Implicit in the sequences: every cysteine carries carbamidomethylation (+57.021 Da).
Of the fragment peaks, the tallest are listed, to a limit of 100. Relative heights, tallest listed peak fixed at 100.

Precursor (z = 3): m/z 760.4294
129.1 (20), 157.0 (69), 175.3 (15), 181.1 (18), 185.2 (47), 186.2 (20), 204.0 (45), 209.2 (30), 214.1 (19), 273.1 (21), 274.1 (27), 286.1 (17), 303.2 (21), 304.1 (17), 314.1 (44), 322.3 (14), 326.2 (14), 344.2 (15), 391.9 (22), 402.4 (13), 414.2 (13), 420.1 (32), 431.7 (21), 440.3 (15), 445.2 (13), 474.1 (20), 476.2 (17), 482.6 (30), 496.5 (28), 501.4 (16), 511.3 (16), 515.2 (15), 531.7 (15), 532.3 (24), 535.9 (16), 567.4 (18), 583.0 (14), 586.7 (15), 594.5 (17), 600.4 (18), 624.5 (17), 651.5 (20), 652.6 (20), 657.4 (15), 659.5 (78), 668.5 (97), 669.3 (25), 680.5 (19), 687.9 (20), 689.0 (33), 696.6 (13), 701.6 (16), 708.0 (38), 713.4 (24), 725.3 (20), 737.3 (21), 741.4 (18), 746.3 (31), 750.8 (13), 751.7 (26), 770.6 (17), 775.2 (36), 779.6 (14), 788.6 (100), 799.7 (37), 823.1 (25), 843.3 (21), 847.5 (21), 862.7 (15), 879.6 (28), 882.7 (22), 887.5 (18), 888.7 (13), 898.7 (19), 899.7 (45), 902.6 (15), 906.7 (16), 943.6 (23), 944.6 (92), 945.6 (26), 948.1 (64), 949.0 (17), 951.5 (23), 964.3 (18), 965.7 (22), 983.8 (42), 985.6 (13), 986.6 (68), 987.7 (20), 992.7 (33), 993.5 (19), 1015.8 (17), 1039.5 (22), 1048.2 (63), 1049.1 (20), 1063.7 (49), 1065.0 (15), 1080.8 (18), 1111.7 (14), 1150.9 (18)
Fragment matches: 788.6 (y8), 668.5 (b13++), 944.6 (y10), 659.5 (y7), 948.1 (y19++), 1048.2 (y21++), 1063.7 (b10), 185.2 (b2), 204.0 (y2), 899.7 (y18++), 314.1 (b3), 983.8 (y20++), 992.7 (b9), 746.3 (b15++), 879.6 (b8), 945.6 (y10 isotope), 843.3 (y17++), 303.2 (y3), 993.5 (b9 isotope), 887.5 (y9), 440.3 (b8++), 402.4 (y4), 888.7 (y9 isotope)
Ranked matches: {"ALEAPIRQIASNAGVEGSIVVGK": 0.99}
Mods: none | Formula: C99H171N29O32 | Monoisotopic mass: 2278.2645 Da | Intensity explained: 38% | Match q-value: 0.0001 | Stretches of unproven order: A1-L2, R7-Q8, S11-A13, G17-I19, G22-K23

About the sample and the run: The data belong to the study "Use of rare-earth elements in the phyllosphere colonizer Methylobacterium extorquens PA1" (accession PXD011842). The sample was prepared from Methylorubrum extorquens PA1. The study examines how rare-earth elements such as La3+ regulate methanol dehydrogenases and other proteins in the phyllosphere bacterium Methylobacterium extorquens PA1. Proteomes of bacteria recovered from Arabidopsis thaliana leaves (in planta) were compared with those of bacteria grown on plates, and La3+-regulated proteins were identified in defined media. Digestion of the proteins employed trypsin. Spectra were acquired by HCD fragmentation; the instrument was Orbitrap Fusion. Fragment m/z values are accurate only to about 0.5.